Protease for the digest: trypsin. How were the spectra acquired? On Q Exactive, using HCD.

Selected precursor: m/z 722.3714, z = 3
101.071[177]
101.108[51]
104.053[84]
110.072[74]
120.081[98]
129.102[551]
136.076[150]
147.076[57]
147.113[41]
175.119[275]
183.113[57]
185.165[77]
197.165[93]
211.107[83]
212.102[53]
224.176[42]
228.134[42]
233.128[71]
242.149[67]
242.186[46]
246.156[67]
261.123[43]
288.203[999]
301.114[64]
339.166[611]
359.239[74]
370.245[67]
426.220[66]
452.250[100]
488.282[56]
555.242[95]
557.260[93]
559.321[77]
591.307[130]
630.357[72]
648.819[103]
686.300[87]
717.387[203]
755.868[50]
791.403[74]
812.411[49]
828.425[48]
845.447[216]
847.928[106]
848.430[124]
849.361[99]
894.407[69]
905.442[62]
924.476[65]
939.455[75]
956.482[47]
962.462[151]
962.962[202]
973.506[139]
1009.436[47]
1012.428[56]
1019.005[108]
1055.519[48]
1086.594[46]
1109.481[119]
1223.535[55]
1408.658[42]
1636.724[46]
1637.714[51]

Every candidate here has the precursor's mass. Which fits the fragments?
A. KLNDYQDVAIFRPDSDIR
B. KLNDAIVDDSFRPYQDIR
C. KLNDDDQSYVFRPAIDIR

Answer: B
Matches (b and y ions) = 8 for A, 13 for B and 8 for C.

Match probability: 99%
Peak assignments:
m/z 175.119: y1 +R
m/z 288.203: y2 +I
m/z 791.403: y6
m/z 591.307: y9^2 +SFR
m/z 648.819: y10^2 +D
m/z 755.868: y12^2 +VD
m/z 812.411: y13^2 +I
m/z 847.928: y14^2 +A
m/z 905.442: y15^2 +D
m/z 962.462: y16^2 +N
m/z 1019.005: y17^2 +L
m/z 242.186: b2 +KL
m/z 939.455: b16^2
m/z 339.166: y5-NH3^2
m/z 224.176: b2-H2O
m/z 101.108: a1
m/z 228.134: internal-LN
m/z 233.128: internal-PY-CO
m/z 261.123: internal-PY
m/z 301.114: internal-NDA
m/z 101.071: imm. Q
m/z 120.081: imm. F
m/z 136.076: imm. Y
m/z 848.430: y14^2 M+1
m/z 962.962: y16^2 M+1